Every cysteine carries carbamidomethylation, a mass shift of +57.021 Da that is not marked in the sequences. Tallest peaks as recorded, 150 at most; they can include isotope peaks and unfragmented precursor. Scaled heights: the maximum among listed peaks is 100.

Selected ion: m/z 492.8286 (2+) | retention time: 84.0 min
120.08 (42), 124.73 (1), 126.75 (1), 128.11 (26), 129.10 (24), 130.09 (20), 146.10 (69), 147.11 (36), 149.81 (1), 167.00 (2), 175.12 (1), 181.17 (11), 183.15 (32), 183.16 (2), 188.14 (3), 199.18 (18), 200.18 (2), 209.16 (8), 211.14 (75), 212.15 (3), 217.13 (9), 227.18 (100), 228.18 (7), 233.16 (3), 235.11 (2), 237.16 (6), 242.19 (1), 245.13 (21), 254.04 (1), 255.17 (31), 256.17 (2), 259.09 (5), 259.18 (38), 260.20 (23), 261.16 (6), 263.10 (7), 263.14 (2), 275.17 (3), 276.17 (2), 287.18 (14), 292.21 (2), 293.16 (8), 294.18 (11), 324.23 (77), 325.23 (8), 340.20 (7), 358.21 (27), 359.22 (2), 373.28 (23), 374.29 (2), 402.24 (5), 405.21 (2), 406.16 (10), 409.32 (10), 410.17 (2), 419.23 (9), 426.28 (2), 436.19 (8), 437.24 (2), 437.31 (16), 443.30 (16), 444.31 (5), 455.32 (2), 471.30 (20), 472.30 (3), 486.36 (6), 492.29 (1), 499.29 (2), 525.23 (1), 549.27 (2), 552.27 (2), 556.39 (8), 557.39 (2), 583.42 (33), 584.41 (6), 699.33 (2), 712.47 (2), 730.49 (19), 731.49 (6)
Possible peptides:
1. (ac)-VLFPLLLK [highly likely]
Formula: C51H85N9O10 | Monoisotopic mass: 983.6419 Da | Error: +0.7 ppm | Matched intensity: 53% | Cleavages seen: 6 of 7 | Protein match: Tryptophanase (tnaA, Q73R41) | Taxon: Treponema denticola | Precursor neutral mass: 983.643 Da | Order taken from the database: V1-L2
Interpreted peaks: 120.08 = imm F, 129.10 = y1-H2O, 130.09 = y1-NH3, 147.11 = y1, 227.18 = a2, 228.18 = a2 13C, 237.16 = b2-H2O, 242.19 = y2-H2O, 255.17 = b2, 256.17 = b2 13C, 260.20 = y2, 292.21 = y5²⁺, 324.23 = int(PLL), 325.23 = int(PLL) 13C, 358.21 = int(LFP), 359.22 = int(LFP) 13C, 373.28 = y3, 374.29 = y3 13C, 402.24 = b3, 437.31 = int(PLLL), 471.30 = a4, 472.30 = a4 13C, 486.36 = y4, 499.29 = b4, 583.42 = y5, 730.49 = y6, 731.49 = y6 13C

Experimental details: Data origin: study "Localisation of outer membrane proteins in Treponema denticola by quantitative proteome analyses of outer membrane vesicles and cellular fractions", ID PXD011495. Material from Treponema denticola ATCC 35405 was analysed. Experimental condition: strain: ATCC 35405. Digestion was done with trypsin. The experiment used Q Exactive as its mass spectrometer.